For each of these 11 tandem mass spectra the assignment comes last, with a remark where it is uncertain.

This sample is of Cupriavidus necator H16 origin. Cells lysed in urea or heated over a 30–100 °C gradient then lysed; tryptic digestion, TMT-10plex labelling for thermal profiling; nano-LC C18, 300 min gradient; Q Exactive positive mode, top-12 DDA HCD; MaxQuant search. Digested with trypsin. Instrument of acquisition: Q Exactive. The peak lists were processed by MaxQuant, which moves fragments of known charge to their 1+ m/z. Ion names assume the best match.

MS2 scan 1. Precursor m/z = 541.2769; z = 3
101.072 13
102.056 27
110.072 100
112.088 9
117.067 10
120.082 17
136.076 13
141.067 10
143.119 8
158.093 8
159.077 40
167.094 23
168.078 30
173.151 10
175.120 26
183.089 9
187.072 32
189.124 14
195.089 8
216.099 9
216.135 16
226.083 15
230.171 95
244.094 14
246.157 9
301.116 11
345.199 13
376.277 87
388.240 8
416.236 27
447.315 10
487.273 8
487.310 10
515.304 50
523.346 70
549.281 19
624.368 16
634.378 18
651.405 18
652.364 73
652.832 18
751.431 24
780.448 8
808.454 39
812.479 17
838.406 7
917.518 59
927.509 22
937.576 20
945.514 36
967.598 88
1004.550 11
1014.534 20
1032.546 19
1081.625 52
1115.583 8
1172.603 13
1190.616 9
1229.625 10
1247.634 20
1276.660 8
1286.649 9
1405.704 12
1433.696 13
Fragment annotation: y2 +VA = 189.12, b1 +[TMT6plex]-D = 345.20, b2 +A = 416.24, b3 +V = 515.30, b4 +H = 652.36, b5 +V = 751.43, b6 +G = 808.45, b7 +H = 945.51, b8 +S = 1032.55, b10 +TG = 1190.62, b11 +G = 1247.63, b12(2+) +G = 652.83, b13 +E = 1433.70, b7-H2O = 927.51, b8-H2O = 1014.53, b9-H2O = 1115.58, b10-H2O = 1172.60, b11-H2O = 1229.63, b12-H2O = 1286.65, a2 = 388.24, a3 = 487.31, a4 = 624.37, a7 = 917.52, a8 = 1004.55, a13 = 1405.70, internal-TGG = 216.10, internal-GGE-H2O = 226.08, internal-GGE = 244.09, internal-GGGE = 301.12, imm. E = 102.06, imm. H = 110.07, whole tag = 230.17
Putative IDs:
- [TMT6plex]-DAVHVGHSTGGGEVA (very high)
Modified residues: a TMT 6/10/11-plex tag on the N-terminus
Bond coverage: 12 of 14
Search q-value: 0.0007
Species: Cupriavidus necator
Termini: one end was not made by the enzyme

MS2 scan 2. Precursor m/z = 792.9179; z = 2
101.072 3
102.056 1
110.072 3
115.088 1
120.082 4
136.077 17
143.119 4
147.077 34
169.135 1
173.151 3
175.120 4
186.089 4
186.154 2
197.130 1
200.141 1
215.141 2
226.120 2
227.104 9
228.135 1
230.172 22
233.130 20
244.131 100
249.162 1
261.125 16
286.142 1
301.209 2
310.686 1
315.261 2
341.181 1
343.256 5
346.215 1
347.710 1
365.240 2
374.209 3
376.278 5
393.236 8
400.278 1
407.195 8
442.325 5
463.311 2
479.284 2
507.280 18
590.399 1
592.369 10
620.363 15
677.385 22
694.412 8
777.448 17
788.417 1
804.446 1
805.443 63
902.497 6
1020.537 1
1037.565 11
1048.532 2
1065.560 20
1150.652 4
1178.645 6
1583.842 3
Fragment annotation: y1 +Q = 147.08, y2 +P = 244.13, y3 +Y = 407.20, b1 +[TMT6plex]-Y = 393.24, b2 +N = 507.28, b3 +I = 620.36, b4 +G = 677.39, b5 +Q = 805.44, b6 +P = 902.50, b7 +Y = 1065.56, b8 +I = 1178.65, y2-H2O = 226.12, y2-NH3 = 227.10, b5-NH3 = 788.42, b7-NH3 = 1048.53, a1 = 365.24, a2 = 479.28, a3 = 592.37, a5 = 777.45, a7 = 1037.57, a8 = 1150.65, internal-GQ = 186.09, internal-NI-CO = 200.14, internal-NI = 228.14, internal-PY-CO = 233.13, internal-PY = 261.13, internal-PYI = 374.21, imm. Q = 101.07, imm. Y = 136.08, whole tag = 230.17
Putative IDs:
- [TMT6plex]-YNIGQPYIYPQ (very high)
Modified residues: a TMT 6/10/11-plex tag on the N-terminus
Bond coverage: 10 of 10
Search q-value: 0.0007
Species: Cupriavidus necator
Termini: one end was not made by the enzyme

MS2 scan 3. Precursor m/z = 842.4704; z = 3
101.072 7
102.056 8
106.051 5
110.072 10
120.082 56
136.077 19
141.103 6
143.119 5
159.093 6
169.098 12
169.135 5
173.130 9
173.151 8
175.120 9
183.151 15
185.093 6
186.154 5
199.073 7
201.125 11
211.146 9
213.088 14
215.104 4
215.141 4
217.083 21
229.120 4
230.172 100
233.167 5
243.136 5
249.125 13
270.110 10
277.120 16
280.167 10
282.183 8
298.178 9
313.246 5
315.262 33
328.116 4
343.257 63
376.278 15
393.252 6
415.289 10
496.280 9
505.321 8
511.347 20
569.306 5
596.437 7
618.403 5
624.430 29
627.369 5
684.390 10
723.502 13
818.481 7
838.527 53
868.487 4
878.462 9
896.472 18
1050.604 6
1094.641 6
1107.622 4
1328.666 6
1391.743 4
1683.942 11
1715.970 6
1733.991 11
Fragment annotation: y1 +S = 106.05, b1 +[TMT6plex]-I = 343.26, b3 +PA = 511.35, b4 +I = 624.43, b5 +V = 723.50, b6 +D = 838.53, b8 +PD = 1050.60, b9 +G = 1107.62, b13 = 1733.99, y2-H2O = 217.08, b13-H2O = 1715.97, a1 = 315.26, a4 = 596.44, internal-PDG = 270.11, internal-PIS-H2O = 280.17, internal-PAI = 282.18, internal-PIS = 298.18, internal-DPD = 328.12, internal-PAIVD = 496.28, internal-PDGK[TMT6plex] = 627.37, imm. E = 102.06, imm. F = 120.08, whole tag = 230.17
Putative IDs:
- [TMT6plex]-IPAIVDPDGPDGK[TMT6plex]PISLFES (high)
Modified residues: a TMT 6/10/11-plex tag on the N-terminus and a TMT 6/10/11-plex tag on K13
Bond coverage: 9 of 19
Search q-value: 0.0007
Species: Cupriavidus necator
Termini: one end was not made by the enzyme

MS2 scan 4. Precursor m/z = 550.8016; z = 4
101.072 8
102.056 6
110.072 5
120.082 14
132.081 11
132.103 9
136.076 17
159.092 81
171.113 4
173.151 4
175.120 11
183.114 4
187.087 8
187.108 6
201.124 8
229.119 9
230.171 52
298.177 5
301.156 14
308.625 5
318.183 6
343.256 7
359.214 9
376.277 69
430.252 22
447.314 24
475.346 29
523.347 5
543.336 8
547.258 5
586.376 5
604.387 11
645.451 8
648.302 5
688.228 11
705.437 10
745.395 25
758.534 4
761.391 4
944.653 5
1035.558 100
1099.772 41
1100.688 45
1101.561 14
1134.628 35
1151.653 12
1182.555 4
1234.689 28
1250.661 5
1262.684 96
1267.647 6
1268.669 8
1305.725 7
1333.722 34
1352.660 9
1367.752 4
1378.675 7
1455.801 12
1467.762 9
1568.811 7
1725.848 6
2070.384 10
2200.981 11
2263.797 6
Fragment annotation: none made
Putative IDs: no reliable match

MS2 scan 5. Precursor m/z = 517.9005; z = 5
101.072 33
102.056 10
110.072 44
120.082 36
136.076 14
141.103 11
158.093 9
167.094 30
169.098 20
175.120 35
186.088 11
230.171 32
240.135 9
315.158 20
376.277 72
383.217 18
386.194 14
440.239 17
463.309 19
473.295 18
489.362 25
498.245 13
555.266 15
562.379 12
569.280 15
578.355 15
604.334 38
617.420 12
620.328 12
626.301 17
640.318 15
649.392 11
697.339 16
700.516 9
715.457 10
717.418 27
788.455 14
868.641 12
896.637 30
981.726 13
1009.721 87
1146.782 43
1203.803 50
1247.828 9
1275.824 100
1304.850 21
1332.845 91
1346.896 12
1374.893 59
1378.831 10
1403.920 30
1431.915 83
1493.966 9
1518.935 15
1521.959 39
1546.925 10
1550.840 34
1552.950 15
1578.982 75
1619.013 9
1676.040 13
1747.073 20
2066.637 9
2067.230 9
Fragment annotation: none made
Putative IDs: no peptide assigned

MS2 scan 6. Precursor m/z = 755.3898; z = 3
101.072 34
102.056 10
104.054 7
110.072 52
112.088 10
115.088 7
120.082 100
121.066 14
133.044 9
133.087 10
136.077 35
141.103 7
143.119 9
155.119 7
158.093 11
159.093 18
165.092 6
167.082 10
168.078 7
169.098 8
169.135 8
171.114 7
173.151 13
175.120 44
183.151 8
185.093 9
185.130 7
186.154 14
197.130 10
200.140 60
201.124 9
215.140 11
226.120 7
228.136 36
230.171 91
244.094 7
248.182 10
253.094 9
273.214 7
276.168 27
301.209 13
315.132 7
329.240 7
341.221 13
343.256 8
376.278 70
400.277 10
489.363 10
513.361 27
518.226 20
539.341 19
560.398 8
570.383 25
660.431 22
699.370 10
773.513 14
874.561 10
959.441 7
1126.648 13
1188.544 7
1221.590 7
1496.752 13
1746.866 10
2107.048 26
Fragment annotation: y1 +R = 175.12, b1 +[TMT6plex]-A = 301.21, b2 +V = 400.28, b3 +L = 513.36, b4 +F = 660.43, b5 +I = 773.51, b6 +T = 874.56, b8 +HD = 1126.65, y1-NH3 = 158.09, y9-CH4SO = 959.44, a1 = 273.21, imm. E = 102.06, imm. M = 104.05, imm. H = 110.07, imm. R-NH3 = 112.09, imm. F = 120.08, whole tag = 230.17
Putative IDs:
- [TMT6plex]-AVLFITHDLDEAIAM[Oxidation]SDR with an M+2 precursor (low)

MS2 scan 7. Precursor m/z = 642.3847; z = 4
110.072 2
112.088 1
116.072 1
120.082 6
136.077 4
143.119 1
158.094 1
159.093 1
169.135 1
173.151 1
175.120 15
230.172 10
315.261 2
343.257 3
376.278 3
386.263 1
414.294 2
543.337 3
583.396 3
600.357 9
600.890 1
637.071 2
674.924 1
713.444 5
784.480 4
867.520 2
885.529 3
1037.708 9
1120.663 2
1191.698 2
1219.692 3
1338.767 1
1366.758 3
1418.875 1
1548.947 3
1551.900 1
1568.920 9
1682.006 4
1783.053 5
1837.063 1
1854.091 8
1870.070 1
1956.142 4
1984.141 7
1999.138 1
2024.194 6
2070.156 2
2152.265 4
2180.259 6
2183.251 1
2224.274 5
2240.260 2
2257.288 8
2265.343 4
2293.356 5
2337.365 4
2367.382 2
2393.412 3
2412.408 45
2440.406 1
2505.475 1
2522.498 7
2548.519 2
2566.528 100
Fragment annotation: none made
Putative IDs: no confident match

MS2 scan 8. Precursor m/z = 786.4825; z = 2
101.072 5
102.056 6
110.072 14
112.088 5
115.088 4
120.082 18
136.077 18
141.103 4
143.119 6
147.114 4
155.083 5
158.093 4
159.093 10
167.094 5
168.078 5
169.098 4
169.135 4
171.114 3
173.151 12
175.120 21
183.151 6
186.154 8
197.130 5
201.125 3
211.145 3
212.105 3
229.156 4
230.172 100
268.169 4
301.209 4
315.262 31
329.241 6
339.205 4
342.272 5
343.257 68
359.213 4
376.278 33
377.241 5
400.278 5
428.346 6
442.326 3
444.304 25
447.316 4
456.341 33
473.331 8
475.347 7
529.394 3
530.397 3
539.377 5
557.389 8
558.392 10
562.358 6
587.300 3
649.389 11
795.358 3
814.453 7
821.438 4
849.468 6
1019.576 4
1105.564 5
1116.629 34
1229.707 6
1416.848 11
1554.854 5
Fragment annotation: y1 +K[TMT6plex] = 376.28, y2 +W = 562.36, y3 +S = 649.39, y5 +AE = 849.47, y7 +GL = 1019.58, y8 +P = 1116.63, y9 +I = 1229.71, b1 +[TMT6plex]-I = 343.26, b2 +I = 456.34, a1 = 315.26, a2 = 428.35, internal-PGLA = 339.21, imm. E = 102.06, imm. W = 159.09, whole tag = 230.17
Putative IDs:
- [TMT6plex]-IIPGLAESWK[TMT6plex] (very high)
Modified residues: a TMT 6/10/11-plex tag on the N-terminus and a TMT 6/10/11-plex tag on K10
Bond coverage: 7 of 9
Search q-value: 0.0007
Species: Cupriavidus necator

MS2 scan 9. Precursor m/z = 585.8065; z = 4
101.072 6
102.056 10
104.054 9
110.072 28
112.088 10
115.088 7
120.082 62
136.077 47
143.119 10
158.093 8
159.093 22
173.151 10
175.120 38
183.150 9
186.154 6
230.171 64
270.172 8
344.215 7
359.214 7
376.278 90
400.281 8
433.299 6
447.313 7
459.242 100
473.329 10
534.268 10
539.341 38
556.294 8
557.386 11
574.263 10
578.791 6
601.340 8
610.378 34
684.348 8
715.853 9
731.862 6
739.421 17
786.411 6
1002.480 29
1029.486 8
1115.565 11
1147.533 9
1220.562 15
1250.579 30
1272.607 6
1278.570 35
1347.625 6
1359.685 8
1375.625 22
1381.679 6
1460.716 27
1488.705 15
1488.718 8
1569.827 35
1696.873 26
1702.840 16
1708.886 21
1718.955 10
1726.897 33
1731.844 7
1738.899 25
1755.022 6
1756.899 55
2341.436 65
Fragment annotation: none made
Putative IDs: none found

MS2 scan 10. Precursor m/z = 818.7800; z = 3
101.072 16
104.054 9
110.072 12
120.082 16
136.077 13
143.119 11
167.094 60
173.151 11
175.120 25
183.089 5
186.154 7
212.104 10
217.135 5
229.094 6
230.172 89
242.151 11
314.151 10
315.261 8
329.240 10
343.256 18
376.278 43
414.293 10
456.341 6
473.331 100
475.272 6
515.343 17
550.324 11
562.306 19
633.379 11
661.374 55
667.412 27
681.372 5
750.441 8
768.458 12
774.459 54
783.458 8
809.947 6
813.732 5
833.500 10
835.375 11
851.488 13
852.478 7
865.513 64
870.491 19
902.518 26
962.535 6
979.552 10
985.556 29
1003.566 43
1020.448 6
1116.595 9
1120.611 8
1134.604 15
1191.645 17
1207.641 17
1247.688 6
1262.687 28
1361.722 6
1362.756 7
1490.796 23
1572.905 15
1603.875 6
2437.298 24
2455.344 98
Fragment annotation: y1 +K[TMT6plex] = 376.28, y2 +P = 473.33, y3 +H[Carbamidomethyl] = 667.41, y4 +T = 768.46, y5 +P = 865.51, y6 +N = 979.55, y8 +NN = 1207.64, b3 +[TMT6plex]-GST = 475.27, b4 +S = 562.31, b5 +V = 661.37, b6 +L = 774.46, b7 +Q = 902.52, b8 +T = 1003.57, b9 +M = 1134.60, b10 +I = 1247.69, b11 +N = 1361.72, y4-H2O = 750.44, y6-NH3 = 962.54, b8-H2O = 985.56, b9-H2O = 1116.60, a5 = 633.38, internal-NP = 212.10, internal-NN = 229.09, internal-LQ = 242.15, imm. Q = 101.07, imm. M = 104.05, imm. H = 110.07, whole tag = 230.17
Putative IDs:
- [TMT6plex]-GSTSVLQTMINNNPTH[Carbamidomethyl]PK[TMT6plex] (high)
Modified residues: a TMT 6/10/11-plex tag on the N-terminus, carbamidomethylation on H16 and a TMT 6/10/11-plex tag on K18
Bond coverage: 15 of 17
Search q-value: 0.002
Species: Cupriavidus necator

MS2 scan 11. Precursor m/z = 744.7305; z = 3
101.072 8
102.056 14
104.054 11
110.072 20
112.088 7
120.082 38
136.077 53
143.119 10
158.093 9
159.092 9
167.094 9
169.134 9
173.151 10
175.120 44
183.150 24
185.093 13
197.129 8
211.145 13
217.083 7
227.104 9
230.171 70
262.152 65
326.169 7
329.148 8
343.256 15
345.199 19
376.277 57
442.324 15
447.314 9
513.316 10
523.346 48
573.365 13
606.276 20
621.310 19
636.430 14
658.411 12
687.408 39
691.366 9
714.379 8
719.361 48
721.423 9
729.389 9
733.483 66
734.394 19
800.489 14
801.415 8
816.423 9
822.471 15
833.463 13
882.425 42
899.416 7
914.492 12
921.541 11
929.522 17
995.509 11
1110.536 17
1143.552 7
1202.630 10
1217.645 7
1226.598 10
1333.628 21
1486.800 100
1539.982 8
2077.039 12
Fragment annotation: y1 +K[TMT6plex] = 376.28, y2 +F = 523.35, y3 +L = 636.43, y4 +P = 733.48, b1 +[TMT6plex]-D = 345.20, b3 +C[Carbamidomethyl]T = 606.28, b4 +L = 719.36, b5 +Y = 882.43, b6 +L = 995.51, b7 +D = 1110.54, a4 = 691.37, imm. E = 102.06, imm. F = 120.08, imm. Y = 136.08, whole tag = 230.17
Putative IDs:
- [TMT6plex]-DC[Carbamidomethyl]TLYLDTTGEPLFK[TMT6plex] with an M+1 precursor (very high)
Modified residues: a TMT 6/10/11-plex tag on the N-terminus, carbamidomethylation on C2 and a TMT 6/10/11-plex tag on K15
Bond coverage: 10 of 14
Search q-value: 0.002
Species: Cupriavidus necator